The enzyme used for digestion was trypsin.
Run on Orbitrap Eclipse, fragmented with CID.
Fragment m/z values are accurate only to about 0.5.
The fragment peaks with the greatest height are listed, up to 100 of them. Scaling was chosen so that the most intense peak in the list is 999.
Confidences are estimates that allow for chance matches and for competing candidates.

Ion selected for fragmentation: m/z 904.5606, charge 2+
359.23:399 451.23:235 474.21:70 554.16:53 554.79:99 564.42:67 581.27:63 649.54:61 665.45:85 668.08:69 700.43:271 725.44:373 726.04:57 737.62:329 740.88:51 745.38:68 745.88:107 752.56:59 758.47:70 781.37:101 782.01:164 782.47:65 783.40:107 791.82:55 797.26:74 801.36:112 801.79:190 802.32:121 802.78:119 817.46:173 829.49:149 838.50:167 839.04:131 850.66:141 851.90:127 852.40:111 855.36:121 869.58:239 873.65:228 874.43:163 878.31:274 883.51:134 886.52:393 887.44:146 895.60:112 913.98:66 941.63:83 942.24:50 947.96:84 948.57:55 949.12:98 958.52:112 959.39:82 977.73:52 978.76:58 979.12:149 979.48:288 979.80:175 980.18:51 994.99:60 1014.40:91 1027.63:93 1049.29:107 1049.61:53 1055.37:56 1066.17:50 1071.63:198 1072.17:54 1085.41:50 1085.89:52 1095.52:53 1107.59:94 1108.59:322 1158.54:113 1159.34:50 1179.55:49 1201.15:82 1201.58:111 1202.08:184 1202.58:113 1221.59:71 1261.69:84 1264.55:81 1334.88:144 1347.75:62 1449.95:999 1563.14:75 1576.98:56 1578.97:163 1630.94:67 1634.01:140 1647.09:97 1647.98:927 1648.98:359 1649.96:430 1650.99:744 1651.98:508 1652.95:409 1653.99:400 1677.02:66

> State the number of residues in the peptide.
The peptide is 10 residues long.

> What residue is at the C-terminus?
R (arginine).

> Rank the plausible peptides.
(tmtpro)-K(tmtpro)IEELLDLAR - near certain, 99%

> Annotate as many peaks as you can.
- y3 +LAR, 359.23
- y4 +D, 474.21
- y6 +LL, 700.43
- y7 +E, 829.49
- y8 +E, 958.52
- y9 +I, 1071.63
- b1 +(tmtpro)-K(tmtpro), 737.62
- b2 +I, 850.66
- b3 +E, 979.48
- b4 +E, 1108.59
- b5 +L, 1221.59
- b6 +L, 1334.88
- b7 +D, 1449.95
- b7^2, 725.44
- b8 +L, 1563.14
- b8^2, 782.01
- b9 +A, 1634.01
- parent-H2O^2, 895.60
- y8+i, 959.39

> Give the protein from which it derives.
DNA-binding protein in cluster with Type I restriction-modification system (KY5_2653c, A0A291Q7G7), residues 71 to 80.

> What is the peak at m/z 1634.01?
That's b9 at m/z 1634.01, in other words the first 9 residues (KIEELLDLA), charge 1+.

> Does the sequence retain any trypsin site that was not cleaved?
1: after K1.

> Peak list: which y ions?
y3, y4, y6, y7, y8 and y9.